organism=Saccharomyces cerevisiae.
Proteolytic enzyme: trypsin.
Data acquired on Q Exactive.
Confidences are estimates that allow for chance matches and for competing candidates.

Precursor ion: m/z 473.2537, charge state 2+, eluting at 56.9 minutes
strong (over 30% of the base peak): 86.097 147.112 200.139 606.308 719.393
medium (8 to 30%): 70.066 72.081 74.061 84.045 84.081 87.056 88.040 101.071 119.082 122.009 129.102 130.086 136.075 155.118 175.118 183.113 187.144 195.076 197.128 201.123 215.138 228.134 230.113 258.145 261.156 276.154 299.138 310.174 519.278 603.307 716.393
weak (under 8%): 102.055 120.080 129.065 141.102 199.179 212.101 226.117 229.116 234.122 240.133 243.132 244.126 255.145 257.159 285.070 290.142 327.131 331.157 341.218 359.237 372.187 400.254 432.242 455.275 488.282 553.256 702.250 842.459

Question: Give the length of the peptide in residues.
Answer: Peptide length = 8 residues.

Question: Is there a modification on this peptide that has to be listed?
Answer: No modification to report.

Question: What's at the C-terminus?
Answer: Arginine, symbol R.

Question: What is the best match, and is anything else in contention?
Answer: TQLDEAIR
P(correct): 99%

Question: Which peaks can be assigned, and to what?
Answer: [(86.097, "immonium L/I"), (716.393, "y6"), (74.061, "a1"), (88.040, "immonium D"), (84.045, "immonium E-H2O"), (175.118, "y1"), (230.113, "b2"), (101.071, "immonium Q"), (603.307, "y5"), (488.282, "y4"), (102.055, "immonium E"), (212.101, "b2-H2O"), (359.237, "y3")]